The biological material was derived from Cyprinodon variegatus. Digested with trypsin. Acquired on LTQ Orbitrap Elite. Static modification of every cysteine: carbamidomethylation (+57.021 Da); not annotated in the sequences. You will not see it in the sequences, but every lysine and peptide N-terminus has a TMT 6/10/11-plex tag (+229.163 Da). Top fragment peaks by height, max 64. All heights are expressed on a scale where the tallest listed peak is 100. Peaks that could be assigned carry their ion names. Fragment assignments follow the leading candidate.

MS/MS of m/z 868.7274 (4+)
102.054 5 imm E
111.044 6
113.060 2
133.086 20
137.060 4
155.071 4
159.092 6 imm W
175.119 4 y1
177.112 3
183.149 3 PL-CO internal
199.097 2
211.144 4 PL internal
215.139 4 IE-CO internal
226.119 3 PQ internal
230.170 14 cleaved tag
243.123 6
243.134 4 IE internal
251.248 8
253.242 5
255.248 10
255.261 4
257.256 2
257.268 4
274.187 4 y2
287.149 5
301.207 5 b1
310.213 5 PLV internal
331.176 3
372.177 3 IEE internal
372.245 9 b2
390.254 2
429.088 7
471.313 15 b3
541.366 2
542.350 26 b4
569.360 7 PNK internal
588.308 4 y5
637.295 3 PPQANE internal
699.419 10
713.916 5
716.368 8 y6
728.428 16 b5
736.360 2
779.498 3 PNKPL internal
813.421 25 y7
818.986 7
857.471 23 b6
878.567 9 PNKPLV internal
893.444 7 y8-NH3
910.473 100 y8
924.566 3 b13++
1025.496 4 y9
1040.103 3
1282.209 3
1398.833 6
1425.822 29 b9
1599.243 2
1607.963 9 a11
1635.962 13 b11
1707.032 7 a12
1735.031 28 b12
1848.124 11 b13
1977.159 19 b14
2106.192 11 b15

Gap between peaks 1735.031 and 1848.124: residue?
The step is 113.093; leucine or isoleucine (L/I) has residue mass 113.084 and matches it.

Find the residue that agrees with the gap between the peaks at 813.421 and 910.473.
The spacing comes out at 97.052. That corresponds to proline (P), residue mass 97.053.

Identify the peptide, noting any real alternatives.
AAVAWEPNKPLVIEEIEVDPPQANEVR [confident, 99%]

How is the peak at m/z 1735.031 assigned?
m/z: 1735.031 | Ion: b12 | Description: the first 12 residues (AAVAWEPNKPLV), charge 1+

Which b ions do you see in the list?
b1, b2, b3, b4, b5, b6, b9, b11, b12, b13, b14 and b15.

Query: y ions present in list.
y1, y2, y5, y6, y7, y8 and y9.

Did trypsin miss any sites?
No site was missed.